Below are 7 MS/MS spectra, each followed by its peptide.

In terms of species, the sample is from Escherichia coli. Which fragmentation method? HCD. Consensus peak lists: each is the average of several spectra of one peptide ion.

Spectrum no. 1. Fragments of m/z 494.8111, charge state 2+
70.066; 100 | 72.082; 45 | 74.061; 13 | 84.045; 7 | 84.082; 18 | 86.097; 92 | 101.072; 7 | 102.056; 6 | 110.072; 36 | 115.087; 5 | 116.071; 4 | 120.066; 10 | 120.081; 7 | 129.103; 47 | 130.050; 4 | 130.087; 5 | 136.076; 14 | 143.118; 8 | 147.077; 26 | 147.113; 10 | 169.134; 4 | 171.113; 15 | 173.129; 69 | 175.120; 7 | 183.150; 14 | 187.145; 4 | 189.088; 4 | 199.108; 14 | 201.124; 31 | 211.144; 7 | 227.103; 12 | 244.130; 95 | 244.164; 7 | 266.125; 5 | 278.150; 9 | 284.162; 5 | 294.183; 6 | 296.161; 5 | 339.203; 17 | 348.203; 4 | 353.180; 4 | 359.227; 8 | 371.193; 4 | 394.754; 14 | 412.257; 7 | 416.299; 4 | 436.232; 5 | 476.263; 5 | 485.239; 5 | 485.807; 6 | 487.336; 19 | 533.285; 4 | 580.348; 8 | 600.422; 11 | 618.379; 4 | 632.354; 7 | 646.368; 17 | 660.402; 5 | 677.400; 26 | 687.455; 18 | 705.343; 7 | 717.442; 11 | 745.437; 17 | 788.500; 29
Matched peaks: 147.11 (y1 +K), 416.30 (y3 +LR), 487.34 (y4 +A), 600.42 (y5 +I), 687.46 (y6 +S), 788.50 (y7 +T), 394.75 (y7++), 201.12 (b2 +SL), 129.10 (y1-H2O), 130.09 (y1-NH3), 284.16 (b3-H2O), 371.19 (b4-H2O), 173.13 (a2), 485.81 (precursor-H2O++), 74.06 (imm(T)), 84.08 (imm(K-NH3)), 86.10 (imm(L/I))
Rank 1: SLTSIALRK, 0.99
PTMs: none | Explained intensity: 38%

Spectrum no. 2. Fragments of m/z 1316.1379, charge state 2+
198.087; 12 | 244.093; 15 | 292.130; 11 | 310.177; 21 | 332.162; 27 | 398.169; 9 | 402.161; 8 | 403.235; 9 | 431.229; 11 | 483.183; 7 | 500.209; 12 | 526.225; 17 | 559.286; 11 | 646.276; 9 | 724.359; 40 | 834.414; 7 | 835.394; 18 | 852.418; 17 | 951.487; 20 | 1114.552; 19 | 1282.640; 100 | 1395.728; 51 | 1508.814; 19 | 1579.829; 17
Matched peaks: 310.18 (y2 +YK), 724.36 (y7), 852.42 (y8 +Q), 951.49 (y9 +V), 1114.55 (y10 +Y), 1282.64 (y12 +PA), 1395.73 (y13 +L), 1508.81 (y14 +I), 1579.83 (y15 +A), 646.28 (b7), 834.41 (y8-H2O), 835.39 (y8-NH3), 500.21 (b6-H2O), 244.09 (int QD), 292.13 (int YQ), 332.16 (int PAY), 402.16 (int SAQD), 431.23 (int PAYV), 559.29 (int PAYVQ)
Rank 1: SGSQSAQDYQAILPAYVQGGSNVYK, 0.90
PTMs: none | Explained intensity: 89%

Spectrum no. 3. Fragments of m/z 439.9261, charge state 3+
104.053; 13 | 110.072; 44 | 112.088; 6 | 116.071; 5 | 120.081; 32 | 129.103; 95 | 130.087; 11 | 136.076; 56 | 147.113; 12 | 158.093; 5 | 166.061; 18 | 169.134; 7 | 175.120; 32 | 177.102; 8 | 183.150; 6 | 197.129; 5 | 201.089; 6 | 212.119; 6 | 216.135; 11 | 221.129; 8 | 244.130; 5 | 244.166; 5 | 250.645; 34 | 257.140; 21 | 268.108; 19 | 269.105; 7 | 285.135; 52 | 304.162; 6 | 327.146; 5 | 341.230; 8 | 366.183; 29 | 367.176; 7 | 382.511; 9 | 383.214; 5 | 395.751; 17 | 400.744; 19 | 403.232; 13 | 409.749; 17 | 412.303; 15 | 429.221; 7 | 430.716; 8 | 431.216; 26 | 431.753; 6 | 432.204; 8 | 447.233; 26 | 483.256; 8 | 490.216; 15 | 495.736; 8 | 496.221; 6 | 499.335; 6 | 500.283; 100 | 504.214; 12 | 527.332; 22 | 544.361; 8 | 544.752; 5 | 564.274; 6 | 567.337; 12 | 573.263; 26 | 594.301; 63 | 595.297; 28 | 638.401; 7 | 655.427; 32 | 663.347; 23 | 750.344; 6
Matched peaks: 175.12 (y1 +R), 304.16 (y2 +E), 403.23 (y3 +V), 500.28 (y4 +P), 250.65 (y4++), 663.35 (y5 +Y), 341.23 (b3 +RLA), 527.33 (b5 +VS), 655.43 (b6 +K), 409.75 (b7++ +Y), 158.09 (y1-NH3), 483.26 (y4-NH3), 638.40 (b6-NH3), 400.74 (b7-H2O++), 499.34 (a5), 112.09 (imm(R-NH3)), 136.08 (imm(Y))
Rank 1: RLAVSKYPVER, 0.99
PTMs: none | Explained intensity: 34%

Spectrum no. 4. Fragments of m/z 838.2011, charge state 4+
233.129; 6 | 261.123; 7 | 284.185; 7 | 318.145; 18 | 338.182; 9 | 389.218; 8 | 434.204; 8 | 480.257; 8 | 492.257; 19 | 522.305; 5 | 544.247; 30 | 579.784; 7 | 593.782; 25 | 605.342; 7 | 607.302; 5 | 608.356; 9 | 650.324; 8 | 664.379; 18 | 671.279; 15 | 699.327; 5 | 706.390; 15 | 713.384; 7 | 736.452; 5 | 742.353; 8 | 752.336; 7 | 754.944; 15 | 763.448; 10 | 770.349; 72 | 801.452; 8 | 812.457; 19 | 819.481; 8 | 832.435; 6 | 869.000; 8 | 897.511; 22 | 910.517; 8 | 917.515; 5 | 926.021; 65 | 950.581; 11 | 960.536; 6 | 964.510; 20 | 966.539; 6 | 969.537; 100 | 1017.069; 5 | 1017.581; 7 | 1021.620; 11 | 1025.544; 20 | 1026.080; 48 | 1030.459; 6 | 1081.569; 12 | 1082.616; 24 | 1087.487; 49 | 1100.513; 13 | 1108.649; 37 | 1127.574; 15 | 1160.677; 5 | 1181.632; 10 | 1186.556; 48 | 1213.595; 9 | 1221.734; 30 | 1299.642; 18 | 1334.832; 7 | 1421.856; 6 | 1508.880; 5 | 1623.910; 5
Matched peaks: 480.26 (y4), 608.36 (y5 +K), 736.45 (y6 +K), 950.58 (y8 +IT), 1021.62 (y9 +A), 1108.65 (y10 +S), 1221.73 (y11 +I), 1421.86 (y13 +SI), 1508.88 (y14 +S), 754.94 (y14++), 1623.91 (y15 +D), 812.46 (y15++), 869.00 (y16++ +L), 897.51 (y17++ +G), 926.02 (y18++ +G), 969.54 (y19++ +S), 1026.08 (y20++ +L), 1082.62 (y21++ +L), 338.18 (b3 +SHL), 671.28 (b6 +MSD), 770.35 (b7 +V), 434.20 (b8++ +P), 1030.46 (b9 +Y), 1087.49 (b10 +G), 544.25 (b10++), 1186.56 (b11 +V), 593.78 (b11++), 1299.64 (b12 +L), 650.32 (b12++), 819.48 (y7-H2O), 917.52 (y18-NH3++), 960.54 (y19-H2O++), 1017.07 (y20-H2O++), 752.34 (b7-H2O), 742.35 (a7), 233.13 (int PY-CO), 261.12 (int PY), 318.15 (int PYG), 1017.58 (y20-H2O++ M+1)
Rank 1: SHLMSDVPYGVLLSGGLDSSIISAITKKYAAR, 0.99
PTMs: none | Explained intensity: 76%

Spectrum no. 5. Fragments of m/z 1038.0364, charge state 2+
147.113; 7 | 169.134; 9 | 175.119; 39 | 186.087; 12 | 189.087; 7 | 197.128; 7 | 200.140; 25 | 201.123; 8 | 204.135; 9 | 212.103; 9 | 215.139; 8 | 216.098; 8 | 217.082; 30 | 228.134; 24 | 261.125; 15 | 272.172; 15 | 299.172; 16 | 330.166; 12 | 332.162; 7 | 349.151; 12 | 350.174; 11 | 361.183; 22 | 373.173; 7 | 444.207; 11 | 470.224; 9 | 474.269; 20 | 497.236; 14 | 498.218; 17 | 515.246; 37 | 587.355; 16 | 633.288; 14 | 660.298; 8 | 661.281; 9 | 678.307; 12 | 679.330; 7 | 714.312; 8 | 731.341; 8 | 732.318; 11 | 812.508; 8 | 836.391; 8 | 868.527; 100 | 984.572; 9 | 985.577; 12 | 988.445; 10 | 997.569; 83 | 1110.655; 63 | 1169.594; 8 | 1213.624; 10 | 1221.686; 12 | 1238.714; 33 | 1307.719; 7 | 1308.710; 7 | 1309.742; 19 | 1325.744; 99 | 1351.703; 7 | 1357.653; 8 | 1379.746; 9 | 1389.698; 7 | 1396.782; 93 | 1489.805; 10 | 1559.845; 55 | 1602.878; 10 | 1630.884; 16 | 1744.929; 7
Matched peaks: 175.12 (y1 +R), 361.18 (y3 +AD), 474.27 (y4 +I), 587.36 (y5 +L), 868.53 (y8 +PAL), 997.57 (y9 +E), 1110.66 (y10 +I), 1238.71 (y11 +Q), 1325.74 (y12 +S), 1396.78 (y13 +A), 1559.85 (y14 +Y), 1630.88 (y15 +A), 217.08 (b2 +SE), 330.17 (b3 +L), 1221.69 (y11-NH3), 1308.71 (y12-NH3), 1379.75 (y13-NH3), 498.22 (b5-H2O), 661.28 (b6-H2O), 732.32 (b7-H2O), 189.09 (a2), 216.10 (int SQ)
Rank 1: SELN(deam)AYASQIEPALLIADR, 0.99
PTMs: deamidation on N4 | Explained intensity: 62%

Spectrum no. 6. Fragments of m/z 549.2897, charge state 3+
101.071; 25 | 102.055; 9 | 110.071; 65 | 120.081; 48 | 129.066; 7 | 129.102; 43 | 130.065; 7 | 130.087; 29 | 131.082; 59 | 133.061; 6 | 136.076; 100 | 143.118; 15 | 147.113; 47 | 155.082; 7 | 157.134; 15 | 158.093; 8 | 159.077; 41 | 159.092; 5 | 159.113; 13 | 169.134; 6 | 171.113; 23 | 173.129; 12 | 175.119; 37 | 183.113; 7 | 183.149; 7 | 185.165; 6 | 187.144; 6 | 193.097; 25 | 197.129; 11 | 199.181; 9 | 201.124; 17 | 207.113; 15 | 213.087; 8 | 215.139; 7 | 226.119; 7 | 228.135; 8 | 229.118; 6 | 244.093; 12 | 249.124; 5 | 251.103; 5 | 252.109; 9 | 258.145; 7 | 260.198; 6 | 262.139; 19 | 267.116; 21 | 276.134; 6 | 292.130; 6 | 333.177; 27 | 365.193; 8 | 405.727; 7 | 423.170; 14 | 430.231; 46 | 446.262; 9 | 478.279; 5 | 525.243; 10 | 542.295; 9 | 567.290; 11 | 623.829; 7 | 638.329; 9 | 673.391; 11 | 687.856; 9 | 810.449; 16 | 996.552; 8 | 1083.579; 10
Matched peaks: 147.11 (y1 +K), 262.14 (y2 +D), 333.18 (y3 +A), 446.26 (y4 +I), 673.39 (y6 +NI), 810.45 (y7 +H), 405.73 (y7++), 996.55 (y9 +SV), 1083.58 (y10 +S), 542.30 (y10++), 623.83 (y11++ +Y), 687.86 (y13++ +GA), 159.08 (b2 +SA), 129.10 (y1-H2O), 130.09 (y1-NH3), 131.08 (a2), 101.07 (int GA-CO), 129.07 (int GA), 143.12 (int LG-CO), 171.11 (int LG), 228.14 (int NI), 251.10 (int YS), 252.11 (int HN), 292.13 (int GAY), 365.19 (int HNI), 478.28 (int HNII), 110.07 (imm(H)), 136.08 (imm(Y))
Rank 1: SALGAYSSVHNIIADK, 0.99
PTMs: none | Explained intensity: 58%

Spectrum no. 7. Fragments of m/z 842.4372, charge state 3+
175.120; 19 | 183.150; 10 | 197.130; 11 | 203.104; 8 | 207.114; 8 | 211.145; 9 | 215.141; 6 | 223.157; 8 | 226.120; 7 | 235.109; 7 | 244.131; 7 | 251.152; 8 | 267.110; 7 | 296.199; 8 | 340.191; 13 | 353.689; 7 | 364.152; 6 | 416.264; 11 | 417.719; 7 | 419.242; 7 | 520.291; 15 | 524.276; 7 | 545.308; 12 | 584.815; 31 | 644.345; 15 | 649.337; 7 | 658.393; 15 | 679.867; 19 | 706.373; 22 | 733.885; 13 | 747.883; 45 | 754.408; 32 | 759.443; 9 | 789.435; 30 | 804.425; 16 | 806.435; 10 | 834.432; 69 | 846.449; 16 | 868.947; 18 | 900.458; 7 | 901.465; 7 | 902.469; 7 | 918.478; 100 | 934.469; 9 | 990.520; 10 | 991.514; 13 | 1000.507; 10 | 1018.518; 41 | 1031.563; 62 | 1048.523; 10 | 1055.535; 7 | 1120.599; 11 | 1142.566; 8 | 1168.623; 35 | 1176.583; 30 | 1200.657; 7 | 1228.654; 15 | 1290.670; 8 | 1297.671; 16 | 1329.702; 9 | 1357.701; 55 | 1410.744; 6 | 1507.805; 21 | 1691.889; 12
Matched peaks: 175.12 (y1 +R), 416.26 (y3 +QL), 545.31 (y4 +E), 658.39 (y5 +L), 789.44 (y6 +M), 918.48 (y7 +E), 1031.56 (y8 +I), 1168.62 (y9 +H), 584.82 (y9++), 1297.67 (y10 +E), 649.34 (y10++), 1410.74 (y11 +L), 1507.81 (y12 +P), 754.41 (y12++), 1691.89 (y14 +PS), 846.45 (y14++), 419.24 (b3 +RYV), 520.29 (b4 +T), 706.37 (b5 +W), 353.69 (b5++), 834.43 (b6 +Q), 417.72 (b6++), 1018.52 (b8 +PS), 1228.65 (b10 +PL), 1357.70 (b11 +E), 747.88 (b12++ +H), 804.43 (b13++ +I), 868.95 (b14++ +E), 934.47 (b15++ +M), 1055.54 (b17++ +LE), 1000.51 (b8-H2O), 806.44 (a6), 990.52 (a8), 1200.66 (a10), 1329.70 (a11), 183.15 (int PL-CO), 211.15 (int PL), 223.16 (int HI-CO), 226.12 (int QP), 251.15 (int HI), 267.11 (int EH), 340.19 (int PLE), 524.28 (int PSPLE)
Rank 1: RYVTWQPSPLEHIEMLEQLR, 0.99
PTMs: none | Explained intensity: 80%